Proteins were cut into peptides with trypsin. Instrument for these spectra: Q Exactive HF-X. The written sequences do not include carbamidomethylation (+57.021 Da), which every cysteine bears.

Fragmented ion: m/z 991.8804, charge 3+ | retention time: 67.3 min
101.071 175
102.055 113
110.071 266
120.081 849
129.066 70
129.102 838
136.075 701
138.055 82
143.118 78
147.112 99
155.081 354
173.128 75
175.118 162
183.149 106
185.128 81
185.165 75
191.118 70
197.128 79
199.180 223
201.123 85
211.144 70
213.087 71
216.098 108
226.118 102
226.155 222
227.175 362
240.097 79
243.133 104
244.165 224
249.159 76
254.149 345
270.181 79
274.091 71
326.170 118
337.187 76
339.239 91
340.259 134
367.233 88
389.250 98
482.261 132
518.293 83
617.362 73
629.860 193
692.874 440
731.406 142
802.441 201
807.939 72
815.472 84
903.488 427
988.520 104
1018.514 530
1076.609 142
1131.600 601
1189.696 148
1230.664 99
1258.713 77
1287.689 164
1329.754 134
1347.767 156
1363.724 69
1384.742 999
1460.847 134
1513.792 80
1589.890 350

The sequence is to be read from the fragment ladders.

Taking the precursor at m/z 991.8804 with its charge of 3+, we get a neutral mass of 2972.619 Da.

Series: y; read from: C-terminus; start: water plus a proton (19.018):
y1 175.118: +156.100 = R
y3 389.250: +214.132 = a mass that would fit L/I + T
y4 518.293: +129.043 = E
y5 617.362: +99.069 = V
y6 731.406: +114.044 = N
y7 802.441: +71.035 = A
y8 903.488: +101.047 = T
y9 1018.514: +115.026 = D
y10 1131.600: +113.086 = L/I
y11 1230.664: +99.064 = V
y12 1287.689: +57.025 = G
y13 1384.742: +97.053 = P
y14 1513.792: +129.050 = E
What is left from the last y ion to MH+: 1459.83 = residues left unassigned

b series read N-terminus first; origin at a proton (1.007):
b2 227.175: +226.168 = tentatively L/I + L/I
b3 340.259: +113.084 = L/I
b 1076.609: +736.350 = residues left unassigned
b 1189.696: +113.087 = L/I
b 1347.767: +158.071 = a mass that would fit A + S, or G + T
b 1460.847: +113.080 = L/I
b 1589.890: +129.043 = E

From these steps alone: [226.168]L[736.350]L[158.071]LEPGVLDTANVE[214.132]R. Read L as L or I.

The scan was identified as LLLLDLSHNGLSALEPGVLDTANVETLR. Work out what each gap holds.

226.168: LL, 226.168 by calculation
736.350: LDLSHNG, 736.350 by calculation
158.071: SA, 158.069 by calculation
214.132: TL, 214.132 by calculation
Calculated mass 2972.618 Da; observed 2972.619 Da.

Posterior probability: 0.99
Peak identities: 102.055 [imm E], 110.071 [imm H], 155.081 [int(PG)], 173.128 [int(LS-CO)], 175.118 [y1], 185.128 [int(AL)], 199.180 [a2], 201.123 [int(LS)], 227.175 [b2], 243.133 [int(LE)], 254.149 [int(PGV)], 270.181 [int(GVL)], 340.259 [b3], 367.233 [int(PGVL)], 389.250 [y3], 482.261 [int(PGVLD)], 518.293 [y4], 617.362 [y5], 629.860 [b12-H2O²⁺], 692.874 [y13²⁺], 731.406 [y6], 802.441 [y7], 903.488 [y8], 1018.514 [y9], 1076.609 [b10], 1131.600 [y10], 1189.696 [b11], 1230.664 [y11], 1258.713 [b12-H2O], 1287.689 [y12], 1329.754 [b13-H2O], 1347.767 [b13], 1384.742 [y13], 1460.847 [b14], 1513.792 [y14], 1589.890 [b15]